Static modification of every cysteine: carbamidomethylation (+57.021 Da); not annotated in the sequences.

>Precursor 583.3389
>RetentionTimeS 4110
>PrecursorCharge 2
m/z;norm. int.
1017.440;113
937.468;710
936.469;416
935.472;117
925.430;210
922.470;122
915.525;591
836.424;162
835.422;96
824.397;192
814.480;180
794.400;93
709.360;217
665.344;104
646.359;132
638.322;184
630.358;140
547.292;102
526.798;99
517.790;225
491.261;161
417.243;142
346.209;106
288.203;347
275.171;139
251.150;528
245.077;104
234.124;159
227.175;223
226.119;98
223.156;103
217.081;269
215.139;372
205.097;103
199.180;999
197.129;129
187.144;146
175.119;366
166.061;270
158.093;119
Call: IHTAIAEALAR
How sure: firm
PTMs: none
Monoisotopic mass: 1164.6615 Da
Explained intensity: 26%
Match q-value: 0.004
Protein: Adenylate/guanylate cyclase (SPOA0207, Q5LL22)
Location: 624-634
Organism: Ruegeria pomeroyi
Measured neutral mass: 1164.663 Da
Order not shown by the fragments: A4-I5, A6-A10
Peak assignments:
y1: 175.119
y6: 630.358
y8: 814.480
y9: 915.525
y10²⁺: 526.798
b2: 251.150
y1-NH3: 158.093
y10-H2O²⁺: 517.790
a2: 223.156

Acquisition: The study covers Alteromonas macleodii and Ruegeria pomeroyi DSS-3. Proteins were proteolysed with trypsin. MS/MS acquired on Orbitrap Fusion.